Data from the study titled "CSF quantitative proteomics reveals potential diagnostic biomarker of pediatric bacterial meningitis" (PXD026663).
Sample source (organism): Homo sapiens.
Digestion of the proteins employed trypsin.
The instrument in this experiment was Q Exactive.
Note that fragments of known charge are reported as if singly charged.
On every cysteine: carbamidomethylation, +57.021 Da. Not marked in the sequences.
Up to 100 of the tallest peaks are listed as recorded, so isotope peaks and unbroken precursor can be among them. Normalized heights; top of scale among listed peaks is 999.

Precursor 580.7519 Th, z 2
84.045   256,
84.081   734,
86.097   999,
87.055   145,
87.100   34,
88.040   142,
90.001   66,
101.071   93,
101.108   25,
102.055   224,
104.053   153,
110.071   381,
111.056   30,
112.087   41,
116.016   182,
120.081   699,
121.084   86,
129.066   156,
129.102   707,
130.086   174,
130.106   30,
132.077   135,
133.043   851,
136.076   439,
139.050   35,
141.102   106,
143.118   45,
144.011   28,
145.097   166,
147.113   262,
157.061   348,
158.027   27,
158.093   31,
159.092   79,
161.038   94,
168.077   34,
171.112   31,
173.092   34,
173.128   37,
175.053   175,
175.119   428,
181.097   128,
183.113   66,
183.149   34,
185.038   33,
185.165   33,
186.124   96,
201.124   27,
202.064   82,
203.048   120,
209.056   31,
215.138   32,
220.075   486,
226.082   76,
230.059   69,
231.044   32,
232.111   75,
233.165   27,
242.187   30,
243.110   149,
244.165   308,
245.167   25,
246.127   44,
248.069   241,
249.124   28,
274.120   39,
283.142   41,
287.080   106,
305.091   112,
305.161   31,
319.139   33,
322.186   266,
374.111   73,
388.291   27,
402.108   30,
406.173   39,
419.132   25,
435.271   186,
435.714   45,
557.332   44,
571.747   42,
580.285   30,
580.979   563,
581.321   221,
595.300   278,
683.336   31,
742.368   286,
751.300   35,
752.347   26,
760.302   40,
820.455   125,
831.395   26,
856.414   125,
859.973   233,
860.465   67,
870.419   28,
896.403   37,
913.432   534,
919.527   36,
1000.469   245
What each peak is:
- y1 +R, 175.12
- y2 +F, 322.19
- y3 +L, 435.27
- y4 +C, 595.30
- y5 +F, 742.37
- y6 +N, 856.41
- y7 +G, 913.43
- y8 +S, 1000.47
- b2 +CS, 248.07
- b3 +G, 305.09
- b4 +N, 419.13
- y1-NH3, 158.09
- y2-NH3, 305.16
- y7-NH3, 896.40
- b2-H2O, 230.06
- b3-H2O, 287.08
- b4-NH3, 402.11
- a1, 133.04
- a2, 220.08
- parent-H2O++, 571.75
- int CL-CO, 246.13
- int CL, 274.12
- int GNF, 319.14
- int SGNF, 406.17
- Imm-L/I, 86.10
- Imm-N, 87.06
- Imm-R-NH3, 112.09
- Imm-F, 120.08
- Imm-L/I isotope, 87.10
- Imm-F isotope, 121.08
Candidates, best first:
* CSGNFCLFR 99%
Calculated mass: 1159.4903 Da
Mass error: -0.9 ppm
Explained intensity: 43%
Backbone bonds with an ion: 8 of 8
Source protein: Serotransferrin (TF, P02787)
Residues: 634-642
Measured neutral mass: 1159.489 Da